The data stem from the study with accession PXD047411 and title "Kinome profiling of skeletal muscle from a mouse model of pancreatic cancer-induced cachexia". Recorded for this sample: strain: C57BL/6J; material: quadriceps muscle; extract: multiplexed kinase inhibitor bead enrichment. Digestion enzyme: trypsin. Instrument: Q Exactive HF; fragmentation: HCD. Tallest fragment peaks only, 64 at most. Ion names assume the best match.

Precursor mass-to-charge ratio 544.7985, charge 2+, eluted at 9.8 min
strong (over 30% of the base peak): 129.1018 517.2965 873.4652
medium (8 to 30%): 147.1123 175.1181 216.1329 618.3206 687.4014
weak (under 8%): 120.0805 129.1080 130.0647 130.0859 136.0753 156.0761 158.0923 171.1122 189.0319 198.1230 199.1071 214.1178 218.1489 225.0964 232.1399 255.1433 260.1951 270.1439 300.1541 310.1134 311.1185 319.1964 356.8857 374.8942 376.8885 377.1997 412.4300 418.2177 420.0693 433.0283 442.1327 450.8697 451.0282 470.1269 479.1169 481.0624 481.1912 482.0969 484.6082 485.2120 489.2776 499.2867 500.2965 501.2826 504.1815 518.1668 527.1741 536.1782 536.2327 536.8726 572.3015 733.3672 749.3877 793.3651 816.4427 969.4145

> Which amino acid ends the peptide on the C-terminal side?
Lysine, written K.

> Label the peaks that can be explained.
129.1018: y1-H2O+, 130.0859: y1-NH3+, 147.1123: y1+, 198.1230: b2-H2O+, 199.1071: b2-NH3+, 216.1329: b2+, 218.1489: y2+, 255.1433: b3-H2O+, 300.1541: int. EGI, 319.1964: y3+, 499.2867: y5-H2O+, 501.2826: y10++, 517.2965: y5+, 572.3015: b6+, 687.4014: y7+, 816.4427: y8+, 873.4652: y9+

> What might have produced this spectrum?
SKGEGIPTTAK, 0.99

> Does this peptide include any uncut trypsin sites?
1, namely after K2.

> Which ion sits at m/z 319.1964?
What appears at m/z 319.1964 is y3+, namely the last 3 residues (TAK), charge 1+.

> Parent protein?
Voltage-dependent L-type calcium channel subunit alpha-1S (Cacna1s, Q02789), residues 709 to 719.

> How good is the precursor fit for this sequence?
The theoretical value, m/z 544.8009, yields a relative error of -4.5 ppm.